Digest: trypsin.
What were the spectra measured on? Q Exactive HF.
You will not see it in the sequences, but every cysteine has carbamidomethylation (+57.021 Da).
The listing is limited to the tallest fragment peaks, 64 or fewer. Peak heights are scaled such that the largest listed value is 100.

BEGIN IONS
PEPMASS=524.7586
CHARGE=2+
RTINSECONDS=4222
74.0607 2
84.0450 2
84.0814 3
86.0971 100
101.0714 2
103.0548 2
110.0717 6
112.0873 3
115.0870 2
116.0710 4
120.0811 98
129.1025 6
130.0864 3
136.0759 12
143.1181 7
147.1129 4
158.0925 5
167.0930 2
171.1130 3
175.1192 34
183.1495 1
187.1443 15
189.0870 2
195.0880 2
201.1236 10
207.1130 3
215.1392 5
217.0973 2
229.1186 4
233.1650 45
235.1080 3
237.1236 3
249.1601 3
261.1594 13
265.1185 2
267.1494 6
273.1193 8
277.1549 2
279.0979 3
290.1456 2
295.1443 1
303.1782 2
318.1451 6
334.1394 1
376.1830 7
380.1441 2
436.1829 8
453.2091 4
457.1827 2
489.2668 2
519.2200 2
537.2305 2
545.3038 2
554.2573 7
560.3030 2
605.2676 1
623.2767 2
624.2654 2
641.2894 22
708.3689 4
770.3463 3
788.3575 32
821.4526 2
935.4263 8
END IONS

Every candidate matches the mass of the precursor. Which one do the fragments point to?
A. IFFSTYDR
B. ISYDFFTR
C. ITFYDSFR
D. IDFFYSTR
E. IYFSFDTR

A.

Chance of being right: 99%
Peak annotations: 175.1192 = y1+; 290.1456 = y2+; 453.2091 = y3+; 554.2573 = y4+; 641.2894 = y5+; 788.3575 = y6+; 935.4263 = y7+; 261.1594 = b2+; 158.0925 = y1-NH3+; 273.1193 = y2-NH3+; 436.1829 = y3-NH3+; 537.2305 = y4-NH3+; 623.2767 = y5-H2O+; 624.2654 = y5-NH3+; 770.3463 = y6-H2O+; 233.1650 = a2+; 189.0870 = int(ST); 207.1130 = int(FS-CO); 217.0973 = int(FS-H2O); 235.1080 = int(FS); 237.1236 = int(TY-CO); 265.1185 = int(TY); 267.1494 = int(FF-CO); 279.0979 = int(YD); 295.1443 = int(FF); 380.1441 = int(TYD); 74.0607 = Imm-T; 86.0971 = Imm-L/I; 112.0873 = Imm-R-NH3; 120.0811 = Imm-F; 136.0759 = Imm-Y